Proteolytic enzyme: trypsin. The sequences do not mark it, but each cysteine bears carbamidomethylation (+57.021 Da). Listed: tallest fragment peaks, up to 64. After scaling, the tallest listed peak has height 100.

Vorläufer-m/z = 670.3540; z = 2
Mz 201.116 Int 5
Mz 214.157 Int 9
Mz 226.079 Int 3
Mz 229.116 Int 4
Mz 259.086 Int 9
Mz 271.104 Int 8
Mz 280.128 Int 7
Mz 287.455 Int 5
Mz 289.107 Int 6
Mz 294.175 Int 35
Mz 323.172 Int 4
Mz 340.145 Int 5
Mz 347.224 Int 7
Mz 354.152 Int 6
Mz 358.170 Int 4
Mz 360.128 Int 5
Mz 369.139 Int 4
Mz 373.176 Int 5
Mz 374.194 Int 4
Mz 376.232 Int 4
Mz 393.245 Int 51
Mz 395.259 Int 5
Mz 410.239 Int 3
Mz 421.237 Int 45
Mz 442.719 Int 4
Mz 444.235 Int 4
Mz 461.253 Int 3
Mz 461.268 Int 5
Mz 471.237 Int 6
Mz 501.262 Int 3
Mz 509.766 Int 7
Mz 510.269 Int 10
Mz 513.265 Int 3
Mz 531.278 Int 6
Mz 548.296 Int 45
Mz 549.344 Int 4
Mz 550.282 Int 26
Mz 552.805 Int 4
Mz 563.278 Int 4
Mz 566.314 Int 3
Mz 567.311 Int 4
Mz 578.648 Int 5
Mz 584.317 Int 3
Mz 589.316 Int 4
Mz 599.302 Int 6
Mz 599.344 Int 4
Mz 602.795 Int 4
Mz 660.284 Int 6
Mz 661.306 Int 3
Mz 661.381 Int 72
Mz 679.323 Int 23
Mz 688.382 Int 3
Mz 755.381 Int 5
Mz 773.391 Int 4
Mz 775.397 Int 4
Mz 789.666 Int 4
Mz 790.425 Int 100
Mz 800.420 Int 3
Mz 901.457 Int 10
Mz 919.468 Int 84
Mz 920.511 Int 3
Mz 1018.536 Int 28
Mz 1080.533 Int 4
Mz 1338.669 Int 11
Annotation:
y3: 347.224
y4: 461.268
y5: 548.296
y6: 661.381
y7: 790.425
y8: 919.468
y9: 1018.536
y9++: 509.766
y10++: 566.314
b4: 421.237
b5: 550.282
b6: 679.323
b10: 1080.533
y4-NH3: 444.235
y5-NH3: 531.278
y7-NH3: 773.391
y8-H2O: 901.457
y9-NH3++: 501.262
b6-H2O: 661.306
b7-NH3: 775.397
a3: 294.175
a4: 393.245
internal-VE: 229.116
internal-IVEE: 471.237
Best match: [Gln->pyro-Glu]-QPIVEEISNSIK [almost certain]
Formula: C59H98N14O21
Calculated mass: 1338.7031 Da
Cleavages seen: 9 of 11
Observed mass: 1338.693 Da
Residues the ladder does not order: Q1-P2, I11-K12